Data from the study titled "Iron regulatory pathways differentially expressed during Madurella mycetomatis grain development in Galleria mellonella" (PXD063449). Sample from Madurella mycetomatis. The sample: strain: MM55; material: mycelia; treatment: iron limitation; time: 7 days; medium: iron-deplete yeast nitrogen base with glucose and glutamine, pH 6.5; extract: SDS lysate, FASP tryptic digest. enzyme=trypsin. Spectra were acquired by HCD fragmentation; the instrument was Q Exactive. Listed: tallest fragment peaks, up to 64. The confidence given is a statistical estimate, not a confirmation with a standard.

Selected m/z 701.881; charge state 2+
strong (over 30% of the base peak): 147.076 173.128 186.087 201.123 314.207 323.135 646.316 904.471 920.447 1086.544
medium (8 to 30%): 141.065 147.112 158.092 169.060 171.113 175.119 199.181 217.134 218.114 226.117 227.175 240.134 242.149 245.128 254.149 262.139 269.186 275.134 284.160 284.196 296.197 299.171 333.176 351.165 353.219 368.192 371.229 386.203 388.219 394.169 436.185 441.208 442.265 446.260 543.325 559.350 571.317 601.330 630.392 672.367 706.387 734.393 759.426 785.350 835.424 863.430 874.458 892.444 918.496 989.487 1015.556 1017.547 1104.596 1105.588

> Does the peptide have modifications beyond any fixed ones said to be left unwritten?
No, none to report.

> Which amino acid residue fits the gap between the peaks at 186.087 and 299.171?
A difference of 113.084 is observed; it matches leucine or isoleucine (L/I), residue mass 113.084.

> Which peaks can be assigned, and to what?
y1 = 147.112; y2 = 262.139; y3 = 333.176; y4 = 446.260; y5 = 559.350; y9 = 904.471; y10 = 1017.547; y11 = 1104.596; b2 = 186.087; b3 = 299.171; b4 = 386.203; b2-17 = 169.060; b4-18 = 368.192; a2 = 158.092; internal ISI-18 = 296.197; internal ISI = 314.207; internal ISIG = 371.229

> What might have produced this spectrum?
ANISIGNSSILADK, probability 0.99

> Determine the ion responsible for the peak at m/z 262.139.
m/z 262.139 = y2; the last 2 residues (DK), charge 1+.

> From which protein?
C-1-tetrahydrofolate synthase, cytoplasmic (MMYC01_207538, A0A175VYW0), residues 635 to 648.

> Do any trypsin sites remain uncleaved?
No.

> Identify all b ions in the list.
b2, b3 and b4.